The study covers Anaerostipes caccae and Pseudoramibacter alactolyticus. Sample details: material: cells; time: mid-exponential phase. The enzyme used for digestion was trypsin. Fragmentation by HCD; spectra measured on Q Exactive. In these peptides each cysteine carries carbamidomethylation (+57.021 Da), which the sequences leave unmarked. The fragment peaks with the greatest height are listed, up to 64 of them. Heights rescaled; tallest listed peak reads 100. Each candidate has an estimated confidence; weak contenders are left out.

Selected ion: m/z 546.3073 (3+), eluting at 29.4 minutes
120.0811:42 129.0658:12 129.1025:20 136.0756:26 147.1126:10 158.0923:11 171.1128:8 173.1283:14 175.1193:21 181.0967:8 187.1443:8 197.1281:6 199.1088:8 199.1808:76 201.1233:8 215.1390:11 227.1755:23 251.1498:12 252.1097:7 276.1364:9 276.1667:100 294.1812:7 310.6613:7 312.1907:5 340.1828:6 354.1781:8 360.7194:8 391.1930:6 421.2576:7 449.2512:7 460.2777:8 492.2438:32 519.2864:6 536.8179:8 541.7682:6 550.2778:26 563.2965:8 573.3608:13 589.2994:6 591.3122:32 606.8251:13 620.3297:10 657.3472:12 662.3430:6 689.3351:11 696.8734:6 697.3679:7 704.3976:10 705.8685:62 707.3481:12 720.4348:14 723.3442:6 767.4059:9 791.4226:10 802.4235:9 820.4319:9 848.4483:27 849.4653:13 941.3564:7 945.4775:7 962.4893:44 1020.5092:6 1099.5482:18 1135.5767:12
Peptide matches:
* ILPTLHNGSIVTDTR | very high, 99%
Calculated monoisotopic mass: 1635.8944 Da | Share of listed intensity explained: 66% | Protein: Butyryl-CoA:acetate CoA-transferase (ANACAC_01149, B0MC58) | Residues: 378-392 | Observed mass: 1635.900 Da | Stretches of unproven order: none
Peak identities: 158.0923 -> y1-NH3; 171.1128 -> internal-PT-CO; 173.1283 -> internal-SI-CO; 175.1193 -> y1; 181.0967 -> internal-PT-H2O; 187.1443 -> internal-TL-CO; 197.1281 -> internal-TL-H2O; 199.1088 -> internal-PT; 199.1808 -> a2; 201.1233 -> internal-SI; 215.1390 -> internal-TL; 227.1755 -> b2; 251.1498 -> internal-LH; 252.1097 -> internal-HN; 276.1667 -> y2; 294.1812 -> internal-LPT-H2O; 312.1907 -> internal-LPT; 391.1930 -> y3; 449.2512 -> internal-PTLH; 492.2438 -> y4; 541.7682 -> y10-NH3++; 550.2778 -> y10++; 563.2965 -> internal-PTLHN; 591.3122 -> y5; 606.8251 -> y11++; 657.3472 -> y12++; 696.8734 -> y13-H2O++; 704.3976 -> y6; 705.8685 -> y13++; 791.4226 -> y7; 848.4483 -> y8; 962.4893 -> y9; 1099.5482 -> y10